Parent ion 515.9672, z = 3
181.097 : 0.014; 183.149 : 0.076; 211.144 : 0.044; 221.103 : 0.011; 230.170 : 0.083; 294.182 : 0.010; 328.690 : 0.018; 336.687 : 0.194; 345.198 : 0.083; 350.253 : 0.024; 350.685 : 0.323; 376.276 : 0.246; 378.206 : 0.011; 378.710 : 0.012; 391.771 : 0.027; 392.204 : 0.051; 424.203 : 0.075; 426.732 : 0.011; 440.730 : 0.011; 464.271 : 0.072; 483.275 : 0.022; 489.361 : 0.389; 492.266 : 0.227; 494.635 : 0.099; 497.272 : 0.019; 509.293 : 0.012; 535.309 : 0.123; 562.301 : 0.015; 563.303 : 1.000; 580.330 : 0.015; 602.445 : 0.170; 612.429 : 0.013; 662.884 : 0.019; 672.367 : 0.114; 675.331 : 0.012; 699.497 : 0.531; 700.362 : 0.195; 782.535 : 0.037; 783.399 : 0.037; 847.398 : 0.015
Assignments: 376.276 (y1 +K[+229.1629]) | 489.361 (y2 +L) | 602.445 (y3 +L) | 699.497 (y4 +P) | 350.253 (y4(2+)) | 345.198 (b1 +[+229.1629]-D) | 492.266 (b2 +F) | 563.303 (b3 +A) | 700.362 (b4 +H) | 350.685 (b4(2+)) | 847.398 (b5 +M[+15.9949]) | 424.203 (b5(2+)) | 782.535 (y5-CH4SO) | 783.399 (b5-CH4SO) | 464.271 (a2) | 535.309 (a3) | 672.367 (a4) | 494.635 (parent-CH4SO(3+)) | 183.149 (int PL-CO) | 211.144 (int PL) | 230.170 (cleaved tag)
Proposed peptide: [+229.1629]-DFAHM[+15.9949]PLLK[+229.1629]
Reliability: 99%
Calculated mass: 1544.8791 Da
Cleavages seen: 8 of 8
Source protein: Sterol 26-hydroxylase, mitochondrial (Cyp27a1, Q9DBG1)
Protein's organism: Mus musculus
Precursor neutral mass: 1544.880 Da

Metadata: Sample species: Mus musculus. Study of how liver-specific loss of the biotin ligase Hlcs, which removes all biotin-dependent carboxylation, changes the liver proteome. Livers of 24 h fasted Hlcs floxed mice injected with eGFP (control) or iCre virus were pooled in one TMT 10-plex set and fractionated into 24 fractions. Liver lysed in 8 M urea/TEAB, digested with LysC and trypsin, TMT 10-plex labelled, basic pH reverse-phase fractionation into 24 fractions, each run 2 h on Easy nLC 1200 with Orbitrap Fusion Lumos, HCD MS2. Conditions of this sample: run type: fraction series; material: liver; genotype: Hlcs floxed; time: 24 h fasted; tmt mix: eGFP-injected control and iCre-injected Hlcs liver knockout; fraction: 8. The digest was prepared with trypsin. Acquisition: HCD on Orbitrap Fusion Lumos.